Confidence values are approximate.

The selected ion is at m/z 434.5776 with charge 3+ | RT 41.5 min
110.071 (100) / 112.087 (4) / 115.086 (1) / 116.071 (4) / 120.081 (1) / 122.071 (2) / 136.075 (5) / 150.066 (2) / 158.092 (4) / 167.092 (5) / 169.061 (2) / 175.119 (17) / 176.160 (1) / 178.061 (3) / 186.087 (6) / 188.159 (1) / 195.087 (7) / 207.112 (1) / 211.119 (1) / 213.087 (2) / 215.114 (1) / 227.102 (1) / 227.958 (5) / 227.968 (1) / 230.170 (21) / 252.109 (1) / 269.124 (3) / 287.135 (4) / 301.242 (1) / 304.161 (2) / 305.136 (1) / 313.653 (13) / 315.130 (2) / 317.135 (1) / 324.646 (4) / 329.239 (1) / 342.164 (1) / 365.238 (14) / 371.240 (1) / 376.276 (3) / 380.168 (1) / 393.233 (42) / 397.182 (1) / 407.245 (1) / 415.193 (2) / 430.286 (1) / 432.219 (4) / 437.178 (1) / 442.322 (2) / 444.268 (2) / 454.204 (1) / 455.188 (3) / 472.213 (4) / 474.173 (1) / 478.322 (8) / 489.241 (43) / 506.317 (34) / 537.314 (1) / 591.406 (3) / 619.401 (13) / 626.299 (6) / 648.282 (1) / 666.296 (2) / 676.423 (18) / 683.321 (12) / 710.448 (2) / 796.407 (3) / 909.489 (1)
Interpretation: [TMT6plex]-YLLGHGQER (very strong, 99%)
Formula: C55[13C]4H93N16[15N]O16; Monoisotopic mass: 1300.7091 Da; Matched intensity: 86%; Cleavages seen: 8 of 8; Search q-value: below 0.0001; Source protein: Phosphatidylinositol glycan anchor biosynthesis class T (PIG-T, Q9W3G0); Species: Drosophila melanogaster
Interpreted peaks:
mz,ion
175.119,y1
304.161,y2
432.219,y3
489.241,y4
626.299,y5
313.653,y5++
683.321,y6
342.164,y6++
796.407,y7
909.489,y8
393.233,b1
506.317,b2
619.401,b3
676.423,b4
407.245,b5++
158.092,y1-NH3
287.135,y2-NH3
415.193,y3-NH3
472.213,y4-NH3
666.296,y6-NH3
365.238,a1
478.322,a2
591.406,a3
167.092,GH-CO internal
186.087,GQ internal
195.087,GH internal
252.109,GHG internal
315.130,GQE internal
380.168,GHGQ internal
110.071,immonium H
112.087,immonium R-NH3
136.075,immonium Y
230.170,whole tag

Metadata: The sample under study is from Drosophila melanogaster. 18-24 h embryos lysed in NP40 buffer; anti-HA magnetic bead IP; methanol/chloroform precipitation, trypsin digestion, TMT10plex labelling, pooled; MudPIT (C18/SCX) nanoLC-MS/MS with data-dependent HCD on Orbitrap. Experimental condition: material: embryos; time: 18-24 h after egg laying; extract: anti-HA immunoprecipitation; mixed conditions: BRWD3-HA IP and Oregon-R control IP, 3 replicates each. Protein digestion was performed with trypsin. Fragment spectra were generated by HCD and measured on Orbitrap Fusion.